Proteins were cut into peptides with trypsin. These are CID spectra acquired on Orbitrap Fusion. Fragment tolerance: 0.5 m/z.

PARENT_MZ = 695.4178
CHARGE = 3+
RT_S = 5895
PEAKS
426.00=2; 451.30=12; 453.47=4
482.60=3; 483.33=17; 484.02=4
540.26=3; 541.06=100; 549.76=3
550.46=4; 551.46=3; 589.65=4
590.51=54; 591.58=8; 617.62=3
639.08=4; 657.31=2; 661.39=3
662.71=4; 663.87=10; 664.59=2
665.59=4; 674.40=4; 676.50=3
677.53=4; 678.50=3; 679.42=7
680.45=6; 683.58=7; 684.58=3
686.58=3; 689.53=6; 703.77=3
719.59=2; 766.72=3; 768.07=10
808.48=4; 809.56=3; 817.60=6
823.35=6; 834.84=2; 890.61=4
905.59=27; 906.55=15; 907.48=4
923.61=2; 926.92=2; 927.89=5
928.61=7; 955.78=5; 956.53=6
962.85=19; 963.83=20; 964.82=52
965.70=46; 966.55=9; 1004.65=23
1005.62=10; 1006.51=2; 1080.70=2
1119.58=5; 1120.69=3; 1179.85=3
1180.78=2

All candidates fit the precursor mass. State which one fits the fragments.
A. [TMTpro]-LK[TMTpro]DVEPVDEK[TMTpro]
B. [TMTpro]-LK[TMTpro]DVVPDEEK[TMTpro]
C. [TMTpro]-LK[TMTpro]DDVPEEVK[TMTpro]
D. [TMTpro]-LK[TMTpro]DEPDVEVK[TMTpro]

Select C ([TMTpro]-LK[TMTpro]DDVPEEVK[TMTpro]).

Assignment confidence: very strong
Ion assignments:
451.30  y1+
550.46  y2+
679.42  y3+
808.48  y4+
905.59  y5+
453.47  y5++
1004.65  y6+
1119.58  y7+
483.33  b3++
1080.70  b4+
541.06  b4++
1179.85  b5+
590.51  b5++
768.07  b8++
817.60  b9++
661.39  y3-H2O+
906.55  y5+ isotope
1005.62  y6+ isotope
1120.69  y7+ isotope
1180.78  b5+ isotope